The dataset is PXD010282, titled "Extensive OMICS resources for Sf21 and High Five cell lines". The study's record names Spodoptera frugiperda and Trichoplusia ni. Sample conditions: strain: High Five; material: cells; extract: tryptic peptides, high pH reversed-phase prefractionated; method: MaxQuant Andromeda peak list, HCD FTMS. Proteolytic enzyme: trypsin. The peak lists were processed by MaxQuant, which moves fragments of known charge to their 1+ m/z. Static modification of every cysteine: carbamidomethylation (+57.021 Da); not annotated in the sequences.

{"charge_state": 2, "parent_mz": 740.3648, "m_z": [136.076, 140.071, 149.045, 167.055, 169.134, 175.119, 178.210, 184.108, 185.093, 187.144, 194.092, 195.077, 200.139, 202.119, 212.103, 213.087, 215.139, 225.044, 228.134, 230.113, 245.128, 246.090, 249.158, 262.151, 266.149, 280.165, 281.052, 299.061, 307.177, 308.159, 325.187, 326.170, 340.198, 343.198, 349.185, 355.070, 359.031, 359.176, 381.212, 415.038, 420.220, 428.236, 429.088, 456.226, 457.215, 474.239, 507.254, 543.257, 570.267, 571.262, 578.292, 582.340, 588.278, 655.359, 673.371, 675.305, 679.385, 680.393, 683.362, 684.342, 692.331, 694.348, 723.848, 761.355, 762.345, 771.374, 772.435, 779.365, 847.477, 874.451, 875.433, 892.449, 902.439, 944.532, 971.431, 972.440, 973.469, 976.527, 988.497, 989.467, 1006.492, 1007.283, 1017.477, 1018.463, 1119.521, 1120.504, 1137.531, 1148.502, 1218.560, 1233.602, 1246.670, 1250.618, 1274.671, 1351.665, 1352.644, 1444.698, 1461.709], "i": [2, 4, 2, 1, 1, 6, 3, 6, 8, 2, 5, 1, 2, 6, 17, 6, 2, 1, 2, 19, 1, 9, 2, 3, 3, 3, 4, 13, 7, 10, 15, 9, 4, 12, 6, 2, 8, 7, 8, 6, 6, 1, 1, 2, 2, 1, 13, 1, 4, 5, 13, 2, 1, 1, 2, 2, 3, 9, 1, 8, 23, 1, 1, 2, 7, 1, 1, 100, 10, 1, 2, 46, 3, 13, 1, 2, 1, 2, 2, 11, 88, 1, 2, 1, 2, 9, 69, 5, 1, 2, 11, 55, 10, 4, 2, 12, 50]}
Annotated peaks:
  175.119 y_1
  187.144 int(TL-CO)
  200.139 int(NL-CO)
  202.119 a_2
  212.103 b_2-H2O
  213.087 b_2-NH3
  215.139 int(TL)
  228.134 int(NL)
  230.113 b_2
  245.128 y_2-NH3
  246.090 int(MN)
  262.151 y_2
  325.187 b_3-H2O
  326.170 b_3-NH3
  343.198 b_3
  349.185 y_3
  359.176 int(LMN)
  420.220 y_4
  456.226 b_4-H2O
  457.215 b_4-NH3
  474.239 b_4
  507.254 y_5
  570.267 b_5-H2O
  578.292 y_6
  588.278 b_5
  675.305 y_7-NH3
  683.362 b_6-H2O
  684.342 b_6-NH3
  692.331 y_7
  761.355 y_8-H2O
  762.345 y_8-NH3
  771.374 b_7-NH3
  779.365 y_8
  874.451 a_8
  892.449 y_9
  902.439 b_8
  973.469 b_9
  989.467 y_10-NH3
  1006.492 y_10
  1119.521 y_11-H2O
  1120.504 y_11-NH3
  1137.531 y_11
  1233.602 y_12-NH3
  1250.618 y_12
  1351.665 y_13
Matches:
1. QTLMNLSNASASSR, 0.99
Mods: none
Molecular formula: C58H102N20O23S
Calculated monoisotopic mass: 1478.7147 Da
Intensity explained: 70%
Backbone bonds with an ion: 13 of 13
Order not fixed by the main ion series: none